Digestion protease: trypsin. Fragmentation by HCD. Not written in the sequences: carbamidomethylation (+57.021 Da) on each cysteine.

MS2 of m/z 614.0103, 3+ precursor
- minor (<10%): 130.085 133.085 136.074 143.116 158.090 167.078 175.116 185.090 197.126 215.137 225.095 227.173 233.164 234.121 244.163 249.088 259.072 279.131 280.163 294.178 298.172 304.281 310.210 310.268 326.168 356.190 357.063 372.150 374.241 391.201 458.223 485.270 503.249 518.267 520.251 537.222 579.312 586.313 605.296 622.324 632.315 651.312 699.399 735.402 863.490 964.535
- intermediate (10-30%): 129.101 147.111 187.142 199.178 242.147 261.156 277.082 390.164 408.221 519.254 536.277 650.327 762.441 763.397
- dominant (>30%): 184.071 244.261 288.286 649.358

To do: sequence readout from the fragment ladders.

The precursor, m/z 614.0103 with charge state 3+, has neutral mass 1839.009 Da.

y series (read from the C-terminus; start 19.018, water plus a proton):
y1 147.111: +128.093 = K
y2 294.178: +147.067 = F
y3 408.221: +114.043 = N
y4 536.277: +128.056 = Q
y5 649.358: +113.081 = L/I
y6 762.441: +113.083 = L/I
y7 863.490: +101.049 = T
y8 964.535: +101.045 = T
Intact peptide (MH+) less the final y ion: 875.48 = an unread stretch

We read the b series from the N-terminus, starting from a proton (1.007):
b2 277.082: +276.075 = a gap that may be E + M(+15.99) (this step gives no order)
b3 390.164: +113.082 = L/I
b 763.397: +373.233 = an unread stretch

Across the two ladders, b 763.397 to the complement of y 964.535: 113.09 = L/I

These singly charged ions give only part of the sequence: <276.075>L<373.233>LTTLLQNFK. L = Leu or Ile.

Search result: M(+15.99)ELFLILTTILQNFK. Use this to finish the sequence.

The gap of 276.075 is M(+15.99)E, calculated 276.078.
The gap of 373.233 is FLI, calculated 373.237.
Calculated mass 1839.022 Da; observed 1839.009 Da.

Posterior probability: 0.90
Fragment assignments:
y1-H2O: 129.101
y1-NH3: 130.085
y1: 147.111
a2: 249.088
b2-H2O: 259.072
b2: 277.082
y2: 294.178
b3-CH4SO: 326.168
internal LQN: 356.190
b3-H2O: 372.150
internal LFL: 374.241
b3: 390.164
y3: 408.221
y4-H2O: 518.267
y4-NH3: 519.254
y4: 536.277
b5-CH4SO: 586.313
y5: 649.358
b6-CH4SO: 699.399
a6: 735.402
y6: 762.441
b6: 763.397
y7: 863.490
y8: 964.535